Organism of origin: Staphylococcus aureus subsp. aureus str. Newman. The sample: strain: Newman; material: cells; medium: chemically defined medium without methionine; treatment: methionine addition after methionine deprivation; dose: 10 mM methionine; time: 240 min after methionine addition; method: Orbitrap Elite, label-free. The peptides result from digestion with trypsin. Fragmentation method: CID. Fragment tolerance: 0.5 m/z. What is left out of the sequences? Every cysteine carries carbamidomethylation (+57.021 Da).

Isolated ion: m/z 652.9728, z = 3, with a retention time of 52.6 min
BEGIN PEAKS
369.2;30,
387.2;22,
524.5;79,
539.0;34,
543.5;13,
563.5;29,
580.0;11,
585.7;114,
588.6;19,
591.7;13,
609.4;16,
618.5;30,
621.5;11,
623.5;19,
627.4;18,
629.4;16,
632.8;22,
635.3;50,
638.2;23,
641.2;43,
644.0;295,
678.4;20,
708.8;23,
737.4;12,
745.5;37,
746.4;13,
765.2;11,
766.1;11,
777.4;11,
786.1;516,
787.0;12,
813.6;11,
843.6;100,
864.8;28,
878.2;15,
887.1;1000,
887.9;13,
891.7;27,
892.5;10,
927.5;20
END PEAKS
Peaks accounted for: y12 2+ (786.1) | y13 2+ +D (843.6) | y14 2+ +S (887.1) | b4 (387.2) | y14-H2O 3+ (585.7) | b4-H2O (369.2)
Possible identities:
1. ALSDPEFNEQYKEQMK, probability 90%
Modifications: none
Error: +1.6 ppm
Explained intensity: 64%
Bonds covered: 3 of 15
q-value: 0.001
Neutral mass: 1955.897 Da
Order taken from the database: A1-L2, P5-K16